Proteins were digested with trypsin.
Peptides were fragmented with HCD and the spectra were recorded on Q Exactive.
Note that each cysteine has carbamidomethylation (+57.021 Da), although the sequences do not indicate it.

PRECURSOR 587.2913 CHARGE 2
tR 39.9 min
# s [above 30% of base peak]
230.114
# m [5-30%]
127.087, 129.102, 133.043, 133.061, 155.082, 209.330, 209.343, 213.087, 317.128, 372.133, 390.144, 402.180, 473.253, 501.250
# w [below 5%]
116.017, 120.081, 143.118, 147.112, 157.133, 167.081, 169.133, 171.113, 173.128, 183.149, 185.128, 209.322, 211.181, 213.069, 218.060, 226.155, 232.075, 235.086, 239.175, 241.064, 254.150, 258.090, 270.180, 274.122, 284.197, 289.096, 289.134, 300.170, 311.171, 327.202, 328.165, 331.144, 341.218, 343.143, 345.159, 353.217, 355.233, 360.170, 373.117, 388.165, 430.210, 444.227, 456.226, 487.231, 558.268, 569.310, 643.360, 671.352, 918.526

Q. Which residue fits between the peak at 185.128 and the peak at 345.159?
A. With a residue mass of 160.031, cysteine (C) with carbamidomethylation matches the gap of 160.031.

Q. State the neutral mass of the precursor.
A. The m/z less the proton mass (1.00728), all multiplied by 2, is 1172.568 Da.

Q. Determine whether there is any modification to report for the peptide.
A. No reportable modification.

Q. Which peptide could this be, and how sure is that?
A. LACGVIGICPN
Certainty: 0.99

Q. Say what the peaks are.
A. 133.061 y1; 230.114 y2; 390.144 y3; 185.128 b2; 345.159 b3; 402.180 b4; 501.250 b5; 671.352 b7; 213.087 y2-NH3; 372.133 y3-H2O; 373.117 y3-NH3; 157.133 a2; 473.253 a5; 643.360 a7; 143.118 int. IG-CO; 171.113 int. IG; 218.060 int. CG; 232.075 int. AC; 258.090 int. CP; 270.180 int. GVI; 274.122 int. IC; 284.197 int. IGI; 289.096 int. ACG; 317.128 int. CGV; 327.202 int. GVIG; 331.144 int. GIC; 388.165 int. ACGV; 430.210 int. CGVI; 444.227 int. IGIC; 133.043 Imm-C(cam)